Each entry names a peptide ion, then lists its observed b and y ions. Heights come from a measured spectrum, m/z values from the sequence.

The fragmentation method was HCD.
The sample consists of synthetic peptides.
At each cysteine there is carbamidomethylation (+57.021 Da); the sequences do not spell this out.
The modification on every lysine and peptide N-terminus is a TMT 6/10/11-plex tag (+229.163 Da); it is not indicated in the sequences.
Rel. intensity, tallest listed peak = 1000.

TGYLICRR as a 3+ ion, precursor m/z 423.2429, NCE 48
'166.114': 20 (y2++)
'175.119': 740 (y1)
'246.129': 30 (y3++)
'302.671': 20 (y4++)
'331.218': 340 (b1)
'359.213': 30 (y5++)
'388.239': 1000 (b2)
'440.745': 10 (y6++)
'469.255': 20 (y7++)
'491.251': 30 (y3)
'551.303': 420 (b3)
'664.387': 50 (b4)

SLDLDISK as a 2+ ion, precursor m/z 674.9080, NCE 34
'317.202': 270 (b1)
'376.276': 190 (y1)
'430.286': 160 (b2)
'463.308': 360 (y2)
'545.313': 970 (b3)
'576.392': 790 (y3)
'658.397': 150 (b4)
'691.419': 260 (y4)
'773.424': 1000 (b5)
'804.503': 620 (y5)
'886.508': 240 (b6)
'919.530': 240 (y6)
'973.540': 100 (b7)
'1032.614': 180 (y7)

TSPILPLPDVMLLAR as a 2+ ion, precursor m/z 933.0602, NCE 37
'175.119': 240 (y1)
'246.156': 40 (y2)
'331.218': 440 (b1)
'359.240': 30 (y3)
'418.250': 630 (b2)
'457.760': 10 (y8++)
'472.324': 40 (y4)
'514.302': 10 (y9++)
'515.303': 30 (b3)
'603.365': 50 (y5)
'619.370': 20 (y11++)
'628.387': 530 (b4)
'702.433': 720 (y6)
'741.471': 720 (b5)
'817.460': 20 (y7)
'838.524': 40 (b6)
'914.513': 240 (y8)
'951.608': 280 (b7)
'1027.597': 60 (y9)
'1124.650': 1000 (y10)
'1163.687': 120 (b9)
'1237.734': 230 (y11)
'1262.756': 40 (b10)
'1350.818': 80 (y12)
'1393.796': 40 (b11)
'1447.870': 540 (y13)
'1506.880': 20 (b12)
'1534.903': 250 (y14)
'1619.964': 10 (b13)

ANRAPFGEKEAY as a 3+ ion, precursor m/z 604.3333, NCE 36
'182.081': 364 (y1)
'253.118': 136 (y2)
'286.179': 1000 (b3++)
'301.207': 341 (b1)
'321.698': 227 (b4++)
'370.224': 68 (b5++)
'415.250': 250 (b2)
'443.758': 136 (b6++)
'472.269': 114 (b7++)
'536.790': 455 (b8++)
'571.351': 182 (b3)
'585.306': 295 (y8++)
'642.388': 136 (b4)
'698.875': 91 (y10++)
'715.419': 91 (b9++)
'739.419': 659 (y4)
'755.896': 227 (y11++)
'779.941': 91 (b10++)
'868.461': 250 (y5)
'886.510': 91 (b6)
'925.483': 955 (y6)
'943.531': 68 (b7)
'1072.551': 705 (y7)
'1169.604': 773 (y8)
'1240.641': 227 (y9)

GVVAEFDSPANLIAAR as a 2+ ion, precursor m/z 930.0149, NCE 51
'175.119': 370 (y1)
'246.156': 60 (y2)
'287.192': 1000 (b1)
'317.193': 60 (y3)
'386.260': 640 (b2)
'413.251': 20 (y8++)
'430.277': 30 (y4)
'485.328': 360 (b3)
'543.361': 20 (y5)
'556.366': 240 (b4)
'657.404': 70 (y6)
'685.408': 230 (b5)
'825.494': 10 (y8)
'832.477': 30 (b6)
'912.526': 30 (y9)
'947.504': 90 (b7)
'1034.536': 30 (b8)

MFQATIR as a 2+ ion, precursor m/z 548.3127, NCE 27
'175.119': 1000 (y1)
'288.203': 60 (y2)
'361.211': 280 (b1)
'389.251': 30 (y3)
'460.288': 50 (y4)
'508.279': 110 (b2)
'588.346': 70 (y5)
'636.338': 180 (b3)
'707.375': 230 (b4)
'735.415': 250 (y6)
'808.422': 340 (b5)
'921.507': 160 (b6)

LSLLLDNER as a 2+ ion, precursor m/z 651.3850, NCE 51
'175.119': 1000 (y1)
'304.162': 100 (y2)
'343.254': 430 (b1)
'418.204': 440 (y3)
'430.286': 830 (b2)
'533.231': 40 (y4)
'543.370': 570 (b3)
'646.315': 20 (y5)
'656.454': 220 (b4)
'759.400': 30 (y6)
'769.539': 20 (b5)
'884.565': 40 (b6)
'959.516': 20 (y8)

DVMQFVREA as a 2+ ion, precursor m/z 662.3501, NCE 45
'219.098': 30 (y2)
'345.197': 990 (b1)
'375.199': 200 (y3)
'444.266': 810 (b2)
'474.267': 110 (y4)
'553.305': 70 (b7++)
'575.306': 910 (b3)
'617.826': 20 (b8++)
'621.336': 80 (y5)
'703.365': 1000 (b4)
'749.394': 60 (y6)
'850.433': 290 (b5)
'880.435': 110 (y7)
'949.501': 50 (b6)
'979.503': 410 (y8)